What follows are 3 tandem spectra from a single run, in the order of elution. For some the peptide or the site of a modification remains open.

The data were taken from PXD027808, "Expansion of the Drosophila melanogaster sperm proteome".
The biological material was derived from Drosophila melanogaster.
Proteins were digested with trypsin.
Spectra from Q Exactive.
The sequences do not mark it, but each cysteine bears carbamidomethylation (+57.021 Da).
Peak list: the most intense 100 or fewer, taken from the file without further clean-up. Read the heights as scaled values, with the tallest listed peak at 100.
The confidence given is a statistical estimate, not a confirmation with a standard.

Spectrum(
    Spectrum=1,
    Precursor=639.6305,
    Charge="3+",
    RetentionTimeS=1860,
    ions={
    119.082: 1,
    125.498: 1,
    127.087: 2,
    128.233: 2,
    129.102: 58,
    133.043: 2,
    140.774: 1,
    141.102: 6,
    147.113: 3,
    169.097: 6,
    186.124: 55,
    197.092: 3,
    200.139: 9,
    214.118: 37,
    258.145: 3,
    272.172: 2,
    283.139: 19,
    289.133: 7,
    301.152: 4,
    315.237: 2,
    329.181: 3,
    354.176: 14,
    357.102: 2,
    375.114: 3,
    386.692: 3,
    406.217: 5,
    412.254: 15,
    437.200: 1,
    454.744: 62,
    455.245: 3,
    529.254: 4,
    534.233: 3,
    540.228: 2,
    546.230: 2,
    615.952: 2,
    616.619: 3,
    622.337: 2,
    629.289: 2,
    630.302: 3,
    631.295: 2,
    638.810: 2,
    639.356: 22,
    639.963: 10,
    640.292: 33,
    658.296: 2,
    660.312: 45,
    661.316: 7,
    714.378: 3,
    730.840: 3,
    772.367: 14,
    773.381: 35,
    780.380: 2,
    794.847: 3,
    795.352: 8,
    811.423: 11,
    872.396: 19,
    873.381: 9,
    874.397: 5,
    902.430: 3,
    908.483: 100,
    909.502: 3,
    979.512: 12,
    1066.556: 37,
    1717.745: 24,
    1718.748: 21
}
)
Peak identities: y_1 +K (147.11), y_5 (660.31), y_7 +PD (872.40), y_10^2+ +VCK (630.30), y_13^2+ +EEA (794.85), y_14 +E (1717.75), y_15^3+ +K (615.95), b_2 +AK (200.14), b_3 +E (329.18), b_6 +EEA (658.30), b_11^2+ (629.29), y_1-18 (129.10), y_2-17 (258.15), y_4-17 (546.23), imm. C(cam) (133.04), y_5 13C (661.32), y_14 13C (1718.75)
Top candidate: AKEEEAVCKPDPCQQK
Chance of being right: 0.90
Formula: C78H129N23O29S2 | Calculated mass: 1915.8768 Da | Error: -3.7 ppm | Order taken from the database: E4-A6, V7-K9, P10-D11, P12-Q15
Looks chimeric with: NVSAPPTGGSPPAK (2+, m/z 640.33): b_2 (214.12), b_3 (301.15), y_4 (412.25), y_8 (714.38), y_10 (908.48), y_12 (1066.56)

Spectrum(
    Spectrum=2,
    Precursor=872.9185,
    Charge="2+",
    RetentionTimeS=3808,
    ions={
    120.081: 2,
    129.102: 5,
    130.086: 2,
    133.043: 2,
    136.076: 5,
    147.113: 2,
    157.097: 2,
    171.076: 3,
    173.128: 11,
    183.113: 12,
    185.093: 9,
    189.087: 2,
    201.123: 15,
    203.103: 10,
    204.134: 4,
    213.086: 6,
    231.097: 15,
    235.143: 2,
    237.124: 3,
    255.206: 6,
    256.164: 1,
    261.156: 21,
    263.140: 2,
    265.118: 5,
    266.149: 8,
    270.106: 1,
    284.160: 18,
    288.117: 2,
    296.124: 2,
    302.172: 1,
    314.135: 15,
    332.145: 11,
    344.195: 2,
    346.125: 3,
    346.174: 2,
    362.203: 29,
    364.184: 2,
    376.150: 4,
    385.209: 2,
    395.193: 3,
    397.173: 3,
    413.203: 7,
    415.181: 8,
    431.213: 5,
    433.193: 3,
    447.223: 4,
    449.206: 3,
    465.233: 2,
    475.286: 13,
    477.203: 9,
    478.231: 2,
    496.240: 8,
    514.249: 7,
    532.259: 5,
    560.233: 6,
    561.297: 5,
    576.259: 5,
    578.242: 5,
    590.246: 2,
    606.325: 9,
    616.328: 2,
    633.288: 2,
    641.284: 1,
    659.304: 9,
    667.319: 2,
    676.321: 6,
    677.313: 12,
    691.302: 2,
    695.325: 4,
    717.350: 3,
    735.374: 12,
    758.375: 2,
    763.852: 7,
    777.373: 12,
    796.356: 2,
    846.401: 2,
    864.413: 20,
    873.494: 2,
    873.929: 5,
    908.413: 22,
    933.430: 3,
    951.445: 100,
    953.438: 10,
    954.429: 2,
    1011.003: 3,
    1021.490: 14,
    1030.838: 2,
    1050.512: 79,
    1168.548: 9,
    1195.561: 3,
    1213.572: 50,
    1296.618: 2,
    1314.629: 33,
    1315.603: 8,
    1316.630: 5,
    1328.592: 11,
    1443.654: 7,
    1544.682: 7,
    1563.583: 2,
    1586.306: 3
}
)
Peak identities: y_1 +K (147.11), y_2 +G (204.13), y_3 +G (261.16), y_4 +T (362.20), y_5 +L (475.29), y_6 +M (606.33), y_7 +E (735.37), y_8 +E (864.41), y_9 +S (951.45), y_10 +V (1050.51), y_11 +Y (1213.57), y_12 +T (1314.63), y_13 +E (1443.65), b_2 +VT (201.12), b_3 +T (302.17), b_4 +E (431.21), b_5 +T (532.26), b_6 +Y (695.33), y_1-18 (129.10), y_1-17 (130.09), y_4-18 (344.20), y_8-18 (846.40), y_9-18 (933.43), y_11-18 (1195.56), y_12-18 (1296.62), y_14-18^2+ (763.85), b_2-18 (183.11), b_3-18 (284.16), b_4-18 (413.20), b_5-18 (514.25), b_6-18 (677.31), a_2 (173.13), internal TT-18 (185.09), internal TT (203.10), internal TE-18 (213.09), internal TE (231.10), internal YV-28 (235.14), internal TY-28 (237.12), internal YV (263.14), internal TY (265.12), internal TTE-18 (314.14), internal TTE (332.15), internal SEE (346.13), internal TYV-18 (346.17), internal TYV (364.18), internal TTET (433.19), imm. Y (136.08)
Top candidate: VTTETYVSEEMLTGGK
Chance of being right: 0.99
Formula: C74H121N17O29S | Calculated mass: 1743.8237 Da | Error: -0.7 ppm | Order taken from the database: V1-T2

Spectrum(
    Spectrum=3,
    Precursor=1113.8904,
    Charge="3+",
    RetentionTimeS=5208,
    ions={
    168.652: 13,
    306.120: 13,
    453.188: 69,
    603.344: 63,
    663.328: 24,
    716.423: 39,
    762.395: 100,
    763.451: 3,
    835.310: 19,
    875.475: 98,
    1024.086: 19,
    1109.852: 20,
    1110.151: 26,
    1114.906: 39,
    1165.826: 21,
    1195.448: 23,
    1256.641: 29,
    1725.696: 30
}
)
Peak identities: y_6 (603.34), y_7 +I (716.42), b_3 +[Gln->pyro-Glu]-QGH (306.12), b_4 +F (453.19), b_6 +PL (663.33), b_7 +V (762.40), b_8 +I (875.48), y_12-17 (1256.64)
Top candidate: [Gln->pyro-Glu]-QGHFPLVIWQTGSGTQTNMNTNEVISNAAIK
Chance of being right: 0.60